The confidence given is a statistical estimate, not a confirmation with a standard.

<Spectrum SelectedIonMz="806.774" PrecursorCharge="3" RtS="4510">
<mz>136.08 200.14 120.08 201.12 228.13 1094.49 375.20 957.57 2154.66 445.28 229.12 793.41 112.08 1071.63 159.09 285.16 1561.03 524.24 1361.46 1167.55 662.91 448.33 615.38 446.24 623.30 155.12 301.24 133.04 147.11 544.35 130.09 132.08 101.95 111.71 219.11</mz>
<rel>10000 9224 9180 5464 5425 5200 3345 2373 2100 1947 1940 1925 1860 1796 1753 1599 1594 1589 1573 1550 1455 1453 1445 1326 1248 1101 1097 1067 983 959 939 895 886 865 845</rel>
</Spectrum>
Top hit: NIFAVGTGPGAAEYLTLQAVNAIK
Posterior probability: 90%
Elemental formula: C110H176N28O33 | Theoretical neutral mass: 2417.2955 Da | Matched intensity: 56% | Backbone bonds with an ion: 8 of 23 | Protein match: Precorrin-2 C(20)-methyltransferase (TPE_1167, S5ZM46) | Measured neutral mass: 2417.300 Da | Residues the ladder does not order: N1-I2, V5-L15, T16-Q18, N21-I23
Explained peaks: [(147.11, "y1"), (445.28, "y4"), (544.35, "y5"), (615.38, "y6"), (957.57, "y9"), (228.13, "b2"), (375.20, "b3"), (446.24, "b4"), (130.09, "y1-NH3"), (200.14, "a2"), (219.11, "int(FA)"), (285.16, "int(AVN)"), (120.08, "imm(F)"), (136.08, "imm(Y)")]

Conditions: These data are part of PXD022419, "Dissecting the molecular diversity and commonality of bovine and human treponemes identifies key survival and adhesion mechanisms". The sample: organism: Treponema pedis; material: cell pellet. Protein digestion was performed with trypsin. Analysis was carried out on Q Exactive.